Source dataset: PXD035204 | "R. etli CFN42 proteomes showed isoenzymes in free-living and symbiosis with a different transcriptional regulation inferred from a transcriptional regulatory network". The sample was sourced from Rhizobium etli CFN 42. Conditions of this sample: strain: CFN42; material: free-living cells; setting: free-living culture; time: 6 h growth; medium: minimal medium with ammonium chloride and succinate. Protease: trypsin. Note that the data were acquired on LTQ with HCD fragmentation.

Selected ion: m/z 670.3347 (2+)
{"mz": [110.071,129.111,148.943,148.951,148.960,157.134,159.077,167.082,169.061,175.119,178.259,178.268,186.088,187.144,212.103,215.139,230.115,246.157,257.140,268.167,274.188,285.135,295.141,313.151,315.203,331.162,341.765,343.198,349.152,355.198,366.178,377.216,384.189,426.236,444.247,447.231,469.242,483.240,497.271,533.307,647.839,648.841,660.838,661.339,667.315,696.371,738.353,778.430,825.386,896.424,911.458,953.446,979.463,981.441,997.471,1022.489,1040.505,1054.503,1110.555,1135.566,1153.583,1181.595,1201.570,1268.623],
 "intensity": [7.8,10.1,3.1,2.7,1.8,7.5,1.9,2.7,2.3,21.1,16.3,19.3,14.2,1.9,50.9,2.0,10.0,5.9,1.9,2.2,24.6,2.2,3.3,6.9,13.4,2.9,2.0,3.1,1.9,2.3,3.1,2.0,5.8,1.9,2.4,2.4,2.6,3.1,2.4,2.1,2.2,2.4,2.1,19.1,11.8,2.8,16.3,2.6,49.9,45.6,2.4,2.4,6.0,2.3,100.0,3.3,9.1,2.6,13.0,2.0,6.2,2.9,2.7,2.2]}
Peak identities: [(159.077, "b2"), (175.119, "y1"), (186.088, "int AN"), (187.144, "int IT-CO"), (212.103, "b3-H2O"), (215.139, "int IT"), (230.115, "b3"), (315.203, "a4"), (331.162, "int TASA"), (343.198, "b4"), (426.236, "b5-H2O"), (444.247, "b5"), (497.271, "b6-H2O"), (667.315, "y5"), (738.353, "y6"), (825.386, "y7"), (896.424, "y8"), (979.463, "y9-H2O"), (997.471, "y9"), (1110.555, "y10"), (1181.595, "y11"), (1268.623, "y12")]
Peptide call: ASAITASANQSYR
Probability correct: 99%
Modifications: none | Chemical formula: C55H90N18O21 | Precursor mass error: +1.5 ppm | Intensity explained: 64% | Backbone bonds with an ion: 9 of 12 | Taxon: Rhizobium etli | Precursor neutral mass: 1338.655 Da | Order not fixed by the main ion series: N9-Y12